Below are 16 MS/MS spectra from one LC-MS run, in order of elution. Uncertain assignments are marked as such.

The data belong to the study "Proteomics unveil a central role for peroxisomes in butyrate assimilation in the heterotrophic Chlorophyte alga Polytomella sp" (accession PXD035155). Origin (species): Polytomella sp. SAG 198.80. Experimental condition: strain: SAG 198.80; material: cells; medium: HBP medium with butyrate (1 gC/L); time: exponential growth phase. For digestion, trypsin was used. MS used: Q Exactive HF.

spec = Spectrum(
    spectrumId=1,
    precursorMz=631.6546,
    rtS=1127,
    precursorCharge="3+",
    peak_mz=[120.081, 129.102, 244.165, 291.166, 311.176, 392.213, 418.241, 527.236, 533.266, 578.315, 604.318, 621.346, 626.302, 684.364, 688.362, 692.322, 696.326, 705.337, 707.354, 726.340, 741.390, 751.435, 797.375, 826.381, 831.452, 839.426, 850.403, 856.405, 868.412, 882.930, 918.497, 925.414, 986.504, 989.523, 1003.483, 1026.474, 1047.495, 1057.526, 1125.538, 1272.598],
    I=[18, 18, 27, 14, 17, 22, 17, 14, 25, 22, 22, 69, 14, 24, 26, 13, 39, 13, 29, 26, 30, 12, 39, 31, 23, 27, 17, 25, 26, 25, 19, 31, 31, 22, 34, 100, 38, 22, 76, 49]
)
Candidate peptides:
#1 KLGANHFVTW(diox)ESVTSGK: strong
Identified fragments:
  1026.474 y9
  1125.538 y10
  621.346 b6
  1272.598 y11
  696.326 y12-H2O²⁺
  826.381 y15²⁺
  707.354 y7
  882.930 y16²⁺
  392.213 y4
  604.318 b6-NH3
  578.315 y6
  129.102 y1-H2O
  120.081 F immonium
  311.176 b6²⁺
  291.166 y3
  705.337 y12²⁺

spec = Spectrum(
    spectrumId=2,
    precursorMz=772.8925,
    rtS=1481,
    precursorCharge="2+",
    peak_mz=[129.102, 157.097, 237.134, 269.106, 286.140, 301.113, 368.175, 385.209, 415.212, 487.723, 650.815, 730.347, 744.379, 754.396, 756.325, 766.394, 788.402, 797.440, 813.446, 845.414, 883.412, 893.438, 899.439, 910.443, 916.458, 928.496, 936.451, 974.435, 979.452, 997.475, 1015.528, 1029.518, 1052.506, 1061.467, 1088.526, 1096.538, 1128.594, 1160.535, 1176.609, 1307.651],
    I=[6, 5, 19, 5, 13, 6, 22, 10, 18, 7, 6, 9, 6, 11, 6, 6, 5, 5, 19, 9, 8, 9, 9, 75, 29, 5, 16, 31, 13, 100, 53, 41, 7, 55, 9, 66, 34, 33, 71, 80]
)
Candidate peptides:
#1 VHMFLATSEIHMK picked at isotope +1: very strong
Identified fragments:
  1307.651 y11
  1176.609 y10
  916.458 y8
  368.175 b3
  237.134 b2
  415.212 y3
  845.414 y7
  129.102 y1-H2O
  744.379 y6

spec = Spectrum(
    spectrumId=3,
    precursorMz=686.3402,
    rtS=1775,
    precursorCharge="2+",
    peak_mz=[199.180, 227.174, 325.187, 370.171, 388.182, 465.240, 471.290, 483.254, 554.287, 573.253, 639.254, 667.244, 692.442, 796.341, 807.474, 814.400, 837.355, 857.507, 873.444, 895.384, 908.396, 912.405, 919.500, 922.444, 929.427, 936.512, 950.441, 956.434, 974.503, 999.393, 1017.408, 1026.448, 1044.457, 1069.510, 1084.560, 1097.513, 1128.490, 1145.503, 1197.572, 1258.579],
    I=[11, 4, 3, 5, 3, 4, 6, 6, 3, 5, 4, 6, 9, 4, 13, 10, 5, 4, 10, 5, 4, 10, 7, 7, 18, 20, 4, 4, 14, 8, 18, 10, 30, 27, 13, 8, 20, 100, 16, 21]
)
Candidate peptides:
#1 LLTDDEIGAFQK and a sodium ion in place of a proton (+21.982 Da), position not fixed by the fragments: strong
Identified fragments:
  1145.503 y10
  1044.457 y9
  1069.510 a10
  1258.579 y11
  1128.490 y10-NH3
  929.427 y8
  199.180 a2
  1026.448 y9-H2O
  814.400 y7
  912.405 y8-NH3
  1097.513 b10
  922.444 a9
  573.253 y10²⁺
  227.174 b2
  950.441 b9

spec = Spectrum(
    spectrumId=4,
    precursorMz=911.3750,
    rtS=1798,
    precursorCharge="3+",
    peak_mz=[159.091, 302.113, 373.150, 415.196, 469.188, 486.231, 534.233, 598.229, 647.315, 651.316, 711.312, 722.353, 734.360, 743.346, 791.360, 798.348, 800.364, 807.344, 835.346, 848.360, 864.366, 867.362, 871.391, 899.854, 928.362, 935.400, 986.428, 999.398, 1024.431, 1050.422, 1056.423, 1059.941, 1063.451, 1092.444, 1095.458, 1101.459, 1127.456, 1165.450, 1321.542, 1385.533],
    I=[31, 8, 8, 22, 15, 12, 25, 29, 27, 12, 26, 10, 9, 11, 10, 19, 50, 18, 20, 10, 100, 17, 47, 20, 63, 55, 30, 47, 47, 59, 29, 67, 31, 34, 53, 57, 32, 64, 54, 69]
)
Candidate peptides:
#1 LDWAANLSHQM(ox)GYDDAGC(cam)IEMM(diox)R: very weak
#2 LDWAANLSHQM(ox)GYDDAGC(cam)IEM(diox)MR: very weak
Identified fragments, assuming the first:
  928.362 y7
  999.398 y8
  159.091 W immonium
  598.229 y4
  711.312 y5
  415.196 b3
  867.362 b15²⁺
  469.188 y3
  486.231 b4
  373.150 int(DWA)

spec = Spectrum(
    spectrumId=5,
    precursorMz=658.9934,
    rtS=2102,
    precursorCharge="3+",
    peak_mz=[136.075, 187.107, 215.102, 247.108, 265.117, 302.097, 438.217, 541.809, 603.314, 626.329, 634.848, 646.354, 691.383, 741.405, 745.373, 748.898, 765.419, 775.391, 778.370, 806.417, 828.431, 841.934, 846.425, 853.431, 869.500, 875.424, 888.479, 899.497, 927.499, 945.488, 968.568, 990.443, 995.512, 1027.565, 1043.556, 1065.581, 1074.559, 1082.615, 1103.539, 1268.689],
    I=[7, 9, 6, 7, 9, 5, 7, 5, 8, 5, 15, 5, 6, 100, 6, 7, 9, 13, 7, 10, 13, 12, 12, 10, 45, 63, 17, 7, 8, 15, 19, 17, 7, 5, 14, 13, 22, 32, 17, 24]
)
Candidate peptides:
#1 EYADDIWNVKPC(pam)RPVV: moderate
Identified fragments:
  741.405 y6
  869.500 y7
  1082.615 y9
  1268.689 y10
  968.568 y8
  634.848 y10²⁺
  1065.581 y9-NH3
  841.934 y14²⁺
  806.417 y13²⁺
  265.117 a2
  748.898 y12²⁺
  136.075 Y immonium
  691.383 y11²⁺
  302.097 int(ADD)
  626.329 y10-NH3²⁺
  541.809 y9²⁺

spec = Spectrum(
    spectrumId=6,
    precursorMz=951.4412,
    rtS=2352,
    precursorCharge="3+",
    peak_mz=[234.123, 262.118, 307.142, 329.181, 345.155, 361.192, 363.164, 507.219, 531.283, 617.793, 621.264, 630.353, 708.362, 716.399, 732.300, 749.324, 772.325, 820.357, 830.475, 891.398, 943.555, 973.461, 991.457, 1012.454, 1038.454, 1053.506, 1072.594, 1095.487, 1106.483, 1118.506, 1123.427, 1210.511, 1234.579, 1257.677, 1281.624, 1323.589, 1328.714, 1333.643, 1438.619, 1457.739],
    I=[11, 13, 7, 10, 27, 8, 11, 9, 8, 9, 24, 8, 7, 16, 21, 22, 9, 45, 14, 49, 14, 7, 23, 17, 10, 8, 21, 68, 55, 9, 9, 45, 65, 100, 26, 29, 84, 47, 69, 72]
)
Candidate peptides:
#1 AAVYFEM(ox)GQFEEVVKDC(cam)DTAVNVGR picked at isotope +2: weak
#2 AAVYFEM(ox)GQ(deam)FEEVVKDC(cam)DTAVNVGR picked at isotope +1: very weak
Identified fragments, assuming the first:
  1234.579 y11
  1106.483 y10
  1333.643 y12
  991.457 y9
  716.399 y7
  617.793 y11²⁺

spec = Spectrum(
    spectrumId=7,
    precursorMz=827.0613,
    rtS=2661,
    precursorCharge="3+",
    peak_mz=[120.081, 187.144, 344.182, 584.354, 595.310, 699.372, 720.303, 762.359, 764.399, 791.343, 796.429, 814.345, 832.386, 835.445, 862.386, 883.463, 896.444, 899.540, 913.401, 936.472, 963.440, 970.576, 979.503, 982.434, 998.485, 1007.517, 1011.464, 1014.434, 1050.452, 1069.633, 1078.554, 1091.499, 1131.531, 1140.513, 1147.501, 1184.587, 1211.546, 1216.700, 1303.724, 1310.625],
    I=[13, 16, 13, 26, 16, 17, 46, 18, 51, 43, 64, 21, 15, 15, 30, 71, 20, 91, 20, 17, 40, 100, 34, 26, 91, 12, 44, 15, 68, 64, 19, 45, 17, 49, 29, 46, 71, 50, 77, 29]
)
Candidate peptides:
#1 GHGSFVNDVSFFSVDSPDGAPLAR picked at isotope +1: strong
Identified fragments:
  998.485 y10
  883.463 y9
  796.429 y8
  1184.587 y12
  1147.501 b11
  584.354 y6
  982.434 b10-H2O
  814.345 b8
  913.401 b9
  699.372 y7
  120.081 F immonium

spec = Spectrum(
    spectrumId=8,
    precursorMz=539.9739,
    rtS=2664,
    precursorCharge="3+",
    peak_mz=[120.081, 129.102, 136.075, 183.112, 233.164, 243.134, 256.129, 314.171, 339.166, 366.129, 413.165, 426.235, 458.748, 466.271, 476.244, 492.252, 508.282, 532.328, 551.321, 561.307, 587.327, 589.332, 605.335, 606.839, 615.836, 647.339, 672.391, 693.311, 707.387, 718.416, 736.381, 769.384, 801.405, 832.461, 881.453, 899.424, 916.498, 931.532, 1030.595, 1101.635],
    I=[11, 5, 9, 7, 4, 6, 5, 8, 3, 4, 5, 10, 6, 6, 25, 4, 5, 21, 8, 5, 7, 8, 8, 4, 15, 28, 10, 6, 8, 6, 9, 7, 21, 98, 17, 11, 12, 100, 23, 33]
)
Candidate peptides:
#1 SSVLEAVVGKDFLPR picked at isotope +1: very strong
Identified fragments:
  931.532 y8
  832.461 y7
  1101.635 y10
  647.339 y5
  1030.595 y9
  532.328 y4
  615.836 y11²⁺
  120.081 F immonium
  672.391 y12²⁺
  551.321 y10²⁺
  314.171 int(LEA)
  466.271 y8²⁺
  243.134 int(LE)
  256.129 b3-H2O
  606.839 y11-H2O²⁺

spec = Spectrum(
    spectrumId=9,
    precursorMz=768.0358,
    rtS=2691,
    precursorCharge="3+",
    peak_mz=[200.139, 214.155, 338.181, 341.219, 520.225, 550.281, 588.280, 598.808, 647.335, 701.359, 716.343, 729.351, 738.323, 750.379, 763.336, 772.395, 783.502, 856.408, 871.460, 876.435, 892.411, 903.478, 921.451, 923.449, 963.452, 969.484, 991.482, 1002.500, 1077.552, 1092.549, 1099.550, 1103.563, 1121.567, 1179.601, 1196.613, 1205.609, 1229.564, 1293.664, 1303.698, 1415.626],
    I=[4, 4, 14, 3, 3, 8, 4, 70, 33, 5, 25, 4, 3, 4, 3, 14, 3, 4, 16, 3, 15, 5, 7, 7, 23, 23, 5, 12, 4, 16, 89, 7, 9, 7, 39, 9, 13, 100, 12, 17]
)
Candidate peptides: no peptide assigned

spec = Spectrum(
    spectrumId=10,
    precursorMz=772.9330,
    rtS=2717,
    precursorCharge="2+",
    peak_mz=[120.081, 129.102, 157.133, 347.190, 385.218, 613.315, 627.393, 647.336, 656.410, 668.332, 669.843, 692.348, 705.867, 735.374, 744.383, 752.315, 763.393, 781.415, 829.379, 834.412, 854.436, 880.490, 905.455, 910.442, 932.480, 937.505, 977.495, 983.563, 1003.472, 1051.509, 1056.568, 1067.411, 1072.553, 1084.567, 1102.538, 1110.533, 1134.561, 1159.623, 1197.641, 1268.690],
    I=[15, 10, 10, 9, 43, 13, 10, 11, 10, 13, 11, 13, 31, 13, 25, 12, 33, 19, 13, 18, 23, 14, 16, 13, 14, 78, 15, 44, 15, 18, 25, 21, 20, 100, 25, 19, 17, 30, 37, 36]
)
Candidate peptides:
#1 RIDPEGLVGFLAEK picked at isotope +1: very strong
Identified fragments:
  1084.567 b10
  937.505 b9
  385.218 b3
  1268.690 b12
  1159.623 y11
  781.415 b7
  120.081 F immonium
  880.490 b8
  668.332 b6
  647.336 y6-NH3
  129.102 y1-H2O
  347.190 y3

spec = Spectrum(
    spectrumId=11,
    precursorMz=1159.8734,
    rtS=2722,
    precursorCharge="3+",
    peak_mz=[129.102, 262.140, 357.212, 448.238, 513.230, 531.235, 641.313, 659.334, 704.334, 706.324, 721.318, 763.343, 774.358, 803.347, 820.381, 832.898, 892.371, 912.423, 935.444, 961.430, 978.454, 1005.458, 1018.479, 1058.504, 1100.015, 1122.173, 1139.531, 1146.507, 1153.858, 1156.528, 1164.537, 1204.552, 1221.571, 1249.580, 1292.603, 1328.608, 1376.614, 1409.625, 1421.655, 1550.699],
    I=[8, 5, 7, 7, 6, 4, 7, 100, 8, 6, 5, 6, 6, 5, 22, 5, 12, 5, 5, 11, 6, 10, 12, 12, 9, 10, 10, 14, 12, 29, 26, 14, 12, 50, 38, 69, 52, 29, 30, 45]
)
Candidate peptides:
#1 LKDSFNDGTSVNYLEELEEAYRQDPNSVDK picked at isotope +2: strong
Identified fragments:
  659.334 y6
  1328.608 y23²⁺
  1249.580 y21²⁺
  1550.699 y13
  1292.603 y11
  1421.655 y12
  1156.528 y19²⁺
  1164.537 b11
  820.381 b7
  1204.552 y10-NH3
  1221.571 y10
  1058.504 y9
  961.430 y16²⁺
  129.102 y1-H2O
  641.313 y6-H2O
  357.212 b3
  448.238 y4
  978.454 b9
  513.230 int(PNSVD)
  774.358 y7
  262.140 y2
  803.347 b7-NH3
  721.318 b13²⁺

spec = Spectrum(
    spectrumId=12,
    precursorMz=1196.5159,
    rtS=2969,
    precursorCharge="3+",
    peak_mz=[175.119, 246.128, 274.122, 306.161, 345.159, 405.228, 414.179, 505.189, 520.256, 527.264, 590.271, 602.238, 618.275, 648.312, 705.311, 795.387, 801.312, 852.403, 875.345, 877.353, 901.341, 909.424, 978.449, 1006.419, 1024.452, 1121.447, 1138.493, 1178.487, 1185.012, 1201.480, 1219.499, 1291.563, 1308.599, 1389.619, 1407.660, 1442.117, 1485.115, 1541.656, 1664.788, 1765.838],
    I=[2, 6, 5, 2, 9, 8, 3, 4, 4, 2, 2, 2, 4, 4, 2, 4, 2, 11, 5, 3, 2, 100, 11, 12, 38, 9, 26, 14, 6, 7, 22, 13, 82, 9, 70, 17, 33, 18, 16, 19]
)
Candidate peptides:
#1 C(cam)LAC(cam)LSGDENVC(cam)EAGYTGSIVLGNNGGFQDVMR with an aluminium ion in place of three protons (+23.958 Da); the site is not settled: strong
Identified fragments:
  909.424 y8
  1219.499 b11
  1442.117 y27²⁺
  1291.563 y24²⁺
  852.403 y7
  345.159 b3
  405.228 y3
  246.128 a2
  1185.012 y22²⁺
  274.122 b2
  505.189 b4
  795.387 y6
  618.275 b5
  648.312 y5
  520.256 y4
  877.353 b8
  306.161 y2
  705.311 b6
  175.119 y1

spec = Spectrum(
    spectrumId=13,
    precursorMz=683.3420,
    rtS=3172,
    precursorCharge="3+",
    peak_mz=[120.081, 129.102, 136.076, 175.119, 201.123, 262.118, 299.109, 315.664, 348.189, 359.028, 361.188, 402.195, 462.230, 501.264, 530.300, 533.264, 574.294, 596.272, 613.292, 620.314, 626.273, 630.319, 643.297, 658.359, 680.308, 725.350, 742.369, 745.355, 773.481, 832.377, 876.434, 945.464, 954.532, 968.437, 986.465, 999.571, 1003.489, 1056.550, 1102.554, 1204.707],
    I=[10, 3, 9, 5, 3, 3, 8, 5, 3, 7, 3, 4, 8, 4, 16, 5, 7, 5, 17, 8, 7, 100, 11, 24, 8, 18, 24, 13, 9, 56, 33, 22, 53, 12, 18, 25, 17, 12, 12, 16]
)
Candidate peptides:
#1 SN(deam)GGIVNVFNVLSDPANNSK picked at isotope +1: strong
Identified fragments:
  630.319 y6
  832.377 y8
  742.369 b8
  945.464 y9
  986.465 b10-NH3
  725.350 b8-NH3
  613.292 y6-NH3
  1003.489 b10
  745.355 y7
  1102.554 b11
  643.297 b7
  120.081 F immonium
  462.230 y4
  626.273 b7-NH3
  533.264 y5
  315.664 y6²⁺
  129.102 y1-H2O
  361.188 int(NVF)
  262.118 int(FN)
  201.123 int(LS)
  348.189 y3

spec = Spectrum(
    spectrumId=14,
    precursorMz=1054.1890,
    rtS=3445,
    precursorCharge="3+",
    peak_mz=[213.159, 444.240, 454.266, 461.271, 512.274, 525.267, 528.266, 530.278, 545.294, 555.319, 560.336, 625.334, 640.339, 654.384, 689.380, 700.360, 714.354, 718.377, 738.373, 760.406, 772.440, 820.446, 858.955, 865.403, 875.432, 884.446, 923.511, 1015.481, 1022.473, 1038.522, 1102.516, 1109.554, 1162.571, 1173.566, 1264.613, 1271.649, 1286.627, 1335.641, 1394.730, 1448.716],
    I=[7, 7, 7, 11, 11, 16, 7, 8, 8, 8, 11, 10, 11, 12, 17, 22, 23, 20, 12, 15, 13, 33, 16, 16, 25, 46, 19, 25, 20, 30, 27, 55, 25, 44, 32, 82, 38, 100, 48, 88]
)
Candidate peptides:
#1 VDTTILGVDPTTASENPYIASMGIYVM(ox)SAK: weak
Identified fragments:
  1109.554 y11-CH4SO
  884.446 y8
  1173.566 y11
  1286.627 y12
  820.446 y8-CH4SO
  1038.522 y10-CH4SO
  1102.516 y10
  1015.481 y9
  714.354 y6
  512.274 b5-H2O
  530.278 b5

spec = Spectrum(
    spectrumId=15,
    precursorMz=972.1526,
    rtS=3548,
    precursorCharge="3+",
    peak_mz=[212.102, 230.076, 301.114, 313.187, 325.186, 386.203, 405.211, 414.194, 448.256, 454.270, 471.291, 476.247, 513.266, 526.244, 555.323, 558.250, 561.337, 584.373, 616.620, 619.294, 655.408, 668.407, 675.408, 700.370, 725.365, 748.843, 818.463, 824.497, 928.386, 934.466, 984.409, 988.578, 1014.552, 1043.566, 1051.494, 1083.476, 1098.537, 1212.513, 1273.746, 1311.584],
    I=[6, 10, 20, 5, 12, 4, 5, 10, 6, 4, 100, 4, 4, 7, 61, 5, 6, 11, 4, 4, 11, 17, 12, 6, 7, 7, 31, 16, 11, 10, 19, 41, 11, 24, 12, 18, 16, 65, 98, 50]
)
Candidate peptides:
#1 N(deam)NAIVGNIGHFDNEIDMAGLYAIPNIK: weak
#2 NN(deam)AIVGNIGHFDNEIDMAGLYAIPNIK: weak
Identified fragments, assuming the first:
  471.291 y4
  988.578 y9
  818.463 y7
  301.114 b3
  325.186 int(IPN)
  655.408 y6
  584.373 y5
  230.076 b2
  414.194 b4
  748.843 b14²⁺
  405.211 int(AGLY)
  513.266 b5
  454.270 y4-NH3
  386.203 a4

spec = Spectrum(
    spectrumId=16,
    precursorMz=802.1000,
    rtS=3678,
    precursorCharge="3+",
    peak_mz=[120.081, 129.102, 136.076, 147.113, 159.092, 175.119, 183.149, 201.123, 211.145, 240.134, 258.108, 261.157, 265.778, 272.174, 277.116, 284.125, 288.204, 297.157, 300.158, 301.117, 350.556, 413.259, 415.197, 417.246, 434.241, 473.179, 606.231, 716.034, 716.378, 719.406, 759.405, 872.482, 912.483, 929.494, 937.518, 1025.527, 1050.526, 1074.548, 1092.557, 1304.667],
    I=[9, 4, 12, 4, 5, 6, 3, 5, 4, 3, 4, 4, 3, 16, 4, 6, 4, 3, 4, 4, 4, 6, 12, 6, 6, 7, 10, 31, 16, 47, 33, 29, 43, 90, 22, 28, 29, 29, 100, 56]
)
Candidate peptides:
#1 AFFLKPTMVYLYGLNIDELR picked at isotope +1: strong
Identified fragments:
  1092.557 y9
  929.494 y8
  912.483 y8-NH3
  759.405 y6
  1074.548 y9-H2O
  872.482 y7
  136.076 Y immonium
  120.081 F immonium
  417.246 y3
  175.119 y1
  288.204 y2
  261.157 int(FL)